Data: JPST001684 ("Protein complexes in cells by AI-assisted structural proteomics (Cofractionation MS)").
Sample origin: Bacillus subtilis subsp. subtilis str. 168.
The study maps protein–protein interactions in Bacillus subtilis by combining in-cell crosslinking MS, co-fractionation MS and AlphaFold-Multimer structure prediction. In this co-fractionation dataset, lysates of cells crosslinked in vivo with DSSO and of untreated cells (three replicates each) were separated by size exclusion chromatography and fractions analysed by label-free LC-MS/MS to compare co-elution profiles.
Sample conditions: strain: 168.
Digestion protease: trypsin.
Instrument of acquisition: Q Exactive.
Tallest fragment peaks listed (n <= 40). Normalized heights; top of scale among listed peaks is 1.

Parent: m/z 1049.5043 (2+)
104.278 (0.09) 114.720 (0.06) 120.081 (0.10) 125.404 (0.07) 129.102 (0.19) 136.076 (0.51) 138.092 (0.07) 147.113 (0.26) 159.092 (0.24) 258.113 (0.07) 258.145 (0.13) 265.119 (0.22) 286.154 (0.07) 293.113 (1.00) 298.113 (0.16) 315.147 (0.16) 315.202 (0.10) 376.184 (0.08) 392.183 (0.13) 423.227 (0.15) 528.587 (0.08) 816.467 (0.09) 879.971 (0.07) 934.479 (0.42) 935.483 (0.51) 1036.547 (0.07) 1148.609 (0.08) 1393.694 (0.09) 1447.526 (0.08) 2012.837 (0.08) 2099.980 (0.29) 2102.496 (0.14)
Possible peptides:
* YEVWQEDTLPSDVLFEK (strong)
Modified residues: none
Cleavages seen: 6 of 16
Observed mass: 2096.994 Da
Residues the ladder does not order: Y1-E2, W4-D7, T8-L9, P10-L14, F15-E16
Assignments: 147.113 y1 | 423.227 y3 | 934.479 y8 | 1148.609 y10 | 293.113 b2 | 392.183 b3 | 129.102 y1-H2O | 258.145 y2-H2O | 265.119 a2 | 286.154 internal VW | 315.147 internal WQ | 120.081 F immonium | 136.076 Y immonium | 159.092 W immonium